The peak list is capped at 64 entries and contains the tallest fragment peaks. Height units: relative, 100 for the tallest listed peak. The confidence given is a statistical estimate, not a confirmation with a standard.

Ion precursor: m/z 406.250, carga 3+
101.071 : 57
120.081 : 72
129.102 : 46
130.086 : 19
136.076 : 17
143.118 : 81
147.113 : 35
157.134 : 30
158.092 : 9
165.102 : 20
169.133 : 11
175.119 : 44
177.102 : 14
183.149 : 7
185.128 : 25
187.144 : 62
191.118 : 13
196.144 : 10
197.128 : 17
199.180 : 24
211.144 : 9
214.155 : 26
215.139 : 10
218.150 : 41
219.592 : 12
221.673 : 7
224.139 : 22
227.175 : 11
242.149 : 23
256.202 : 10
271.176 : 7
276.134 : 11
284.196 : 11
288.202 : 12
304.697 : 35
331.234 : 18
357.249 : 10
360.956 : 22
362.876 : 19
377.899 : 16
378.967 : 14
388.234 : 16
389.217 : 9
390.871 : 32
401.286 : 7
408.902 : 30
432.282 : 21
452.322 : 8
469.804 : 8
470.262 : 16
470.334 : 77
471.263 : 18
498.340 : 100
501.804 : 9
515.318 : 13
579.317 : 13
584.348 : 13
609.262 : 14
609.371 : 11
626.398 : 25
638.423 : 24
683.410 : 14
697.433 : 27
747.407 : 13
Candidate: TLK[+14.0157]IPAM[+15.9949]TIAK (90%)
Modifications: methylation on K3 and oxidation on M7
Monoisotopic mass: 1215.7261 Da
Share of listed intensity explained: 32%
Bond coverage: 9 of 10
Protein: 60 kDa heat shock protein, mitochondrial (HSPD1, P10809)
Position in protein: 471-481
Organism: Homo sapiens
Observed mass: 1215.728 Da
Residues the ladder does not order: T1-L2
Ion assignments: y1-18 129.102; y1-17 130.086; y1 147.113; a2 187.144; b2-18 197.128; b2 215.139; y2 218.150; b5^2 284.196; y3 331.234; b3 357.249; y4 432.282; b4-18 452.322; y9-64^2 469.804; b4 470.334; y9^2 501.804; y5-64 515.318; y5 579.317; b6 638.423; y7-64 683.410; y7 747.407

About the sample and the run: The analysed material came from Homo sapiens. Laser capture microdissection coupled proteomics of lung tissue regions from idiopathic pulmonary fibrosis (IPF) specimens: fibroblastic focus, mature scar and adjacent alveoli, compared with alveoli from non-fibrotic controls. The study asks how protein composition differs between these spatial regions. Recorded for this sample: material: lung tissue, laser capture microdissected; clinical group: non-fibrotic control. Proteins were proteolysed with trypsin. These are HCD spectra acquired on Q Exactive HF.